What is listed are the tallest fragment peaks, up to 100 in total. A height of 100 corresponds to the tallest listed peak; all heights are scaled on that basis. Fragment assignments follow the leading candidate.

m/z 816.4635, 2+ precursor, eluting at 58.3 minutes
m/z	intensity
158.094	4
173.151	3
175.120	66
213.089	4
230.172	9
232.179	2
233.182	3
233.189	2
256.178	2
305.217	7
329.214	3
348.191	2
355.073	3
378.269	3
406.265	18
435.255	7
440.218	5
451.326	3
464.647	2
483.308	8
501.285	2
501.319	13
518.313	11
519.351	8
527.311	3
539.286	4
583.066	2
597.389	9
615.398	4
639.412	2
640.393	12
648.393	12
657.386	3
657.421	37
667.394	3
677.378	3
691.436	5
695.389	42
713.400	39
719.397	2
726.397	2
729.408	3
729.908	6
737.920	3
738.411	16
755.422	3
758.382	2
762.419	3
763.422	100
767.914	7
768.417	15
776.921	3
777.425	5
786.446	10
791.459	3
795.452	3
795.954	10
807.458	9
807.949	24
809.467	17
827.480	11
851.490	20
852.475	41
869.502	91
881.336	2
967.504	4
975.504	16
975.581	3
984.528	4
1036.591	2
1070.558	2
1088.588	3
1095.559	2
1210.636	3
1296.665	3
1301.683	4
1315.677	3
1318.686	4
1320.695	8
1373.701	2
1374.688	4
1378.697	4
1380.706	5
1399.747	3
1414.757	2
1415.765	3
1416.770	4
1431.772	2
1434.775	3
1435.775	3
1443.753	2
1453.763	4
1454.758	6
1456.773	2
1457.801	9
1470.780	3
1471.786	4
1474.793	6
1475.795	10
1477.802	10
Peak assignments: {"158.094": "y1-NH3", "175.120": "y1", "213.089": "DP internal", "256.178": "VR internal", "305.217": "intact tag", "329.214": "y5++", "378.269": "a1", "406.265": "b1", "435.255": "y7++", "440.218": "PDLN internal", "483.308": "LNVR internal", "519.351": "b2", "527.311": "y4-NH3", "539.286": "PDLNV internal", "640.393": "y5-NH3", "648.393": "b3", "657.421": "y5", "695.389": "PDLNVR internal", "729.408": "b10++", "755.422": "y6-NH3", "763.422": "b4", "807.458": "prec-H2O++", "807.949": "prec-NH3++", "851.490": "y7-H2O", "852.475": "y7-NH3", "869.502": "y7", "967.504": "y8-NH3", "975.504": "b6", "984.528": "y8", "1088.588": "b7", "1095.559": "y9-H2O", "1457.801": "b10"}
Putative peptide: (+304.21)-TLEDPDLNVRR
Estimated probability: 0.99
Lower-ranked matches: none close
PTMs: a TMTpro tag on the N-terminus
Molecular formula: C63[13C]7H119N19[15N]2O23
Monoisotopic mass: 1630.8963 Da
Cleavages seen: 7 of 10
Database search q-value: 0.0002
From protein: Cullin-associated NEDD8-dissociated protein 1 (Cand1, Q6ZQ38)
Location: 1014-1024
Neutral mass: 1630.912 Da
Order taken from the database: P5-D6, N8-R10

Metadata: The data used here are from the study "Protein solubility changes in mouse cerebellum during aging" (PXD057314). The sample was prepared from Mus musculus. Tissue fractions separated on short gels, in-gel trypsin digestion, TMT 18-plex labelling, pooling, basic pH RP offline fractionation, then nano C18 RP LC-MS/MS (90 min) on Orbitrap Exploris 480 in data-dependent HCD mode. Experimental condition: run type: fraction series; material: cerebellum; fraction: 42. Protease for the digest: trypsin. For these measurements the instrument was Orbitrap Exploris 480 and fragmentation was done by HCD.